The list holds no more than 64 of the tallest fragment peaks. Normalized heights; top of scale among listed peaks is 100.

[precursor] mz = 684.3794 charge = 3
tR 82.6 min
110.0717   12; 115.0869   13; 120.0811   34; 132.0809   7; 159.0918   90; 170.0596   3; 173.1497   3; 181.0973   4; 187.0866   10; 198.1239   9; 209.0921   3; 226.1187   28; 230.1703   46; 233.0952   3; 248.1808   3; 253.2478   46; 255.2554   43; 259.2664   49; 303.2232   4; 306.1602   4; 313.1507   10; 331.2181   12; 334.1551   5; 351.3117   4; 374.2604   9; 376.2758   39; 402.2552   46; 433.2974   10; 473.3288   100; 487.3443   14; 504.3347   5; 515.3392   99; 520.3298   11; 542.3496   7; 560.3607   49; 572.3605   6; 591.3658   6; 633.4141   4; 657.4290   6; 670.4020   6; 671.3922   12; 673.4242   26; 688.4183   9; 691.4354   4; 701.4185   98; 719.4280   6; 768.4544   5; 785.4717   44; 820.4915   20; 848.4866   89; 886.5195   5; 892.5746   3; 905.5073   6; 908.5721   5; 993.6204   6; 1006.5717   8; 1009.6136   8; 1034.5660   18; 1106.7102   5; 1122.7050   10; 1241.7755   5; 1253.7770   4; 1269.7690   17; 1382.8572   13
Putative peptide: (tmt)-TALWFWMTPQSPK(tmt) (0.99)
Molecular formula: C93[13C]8H149N19[15N]2O22S
Theoretical neutral mass: 2050.1116 Da
Mass error: +2.3 ppm
Bond coverage: 12 of 12
Residues whose order the peaks leave open: none
Fragment annotation: y1 = 376.28 | y2 = 473.33 | y3 = 560.36 | y4 = 688.42 | y5 = 785.47 | y6 = 886.52 | b1 = 331.22 | b2 = 402.26 | b3 = 515.34 | b4 = 701.42 | b5 = 848.49 | b6 = 1034.57 | y3-H2O = 542.35 | y4-H2O = 670.40 | y4-NH3 = 671.39 | a1 = 303.22 | a2 = 374.26 | a3 = 487.34 | a4 = 673.42 | a5 = 820.49 | a6 = 1006.57 | internal PQ-CO = 198.12 | internal PQ = 226.12 | internal MT = 233.10 | internal WF-CO = 306.16 | internal PQS = 313.15 | internal WF = 334.16 | imm(F) = 120.08 | imm(W) = 159.09 | whole tag = 230.17

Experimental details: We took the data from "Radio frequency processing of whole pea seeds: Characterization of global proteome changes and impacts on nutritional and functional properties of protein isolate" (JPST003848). Organism of origin: Lathyrus oleraceus subsp. oleraceus. Experimental condition: material: seed protein isolate. The protein sample was treated with trypsin for digestion. Instrument for these spectra: Q Exactive.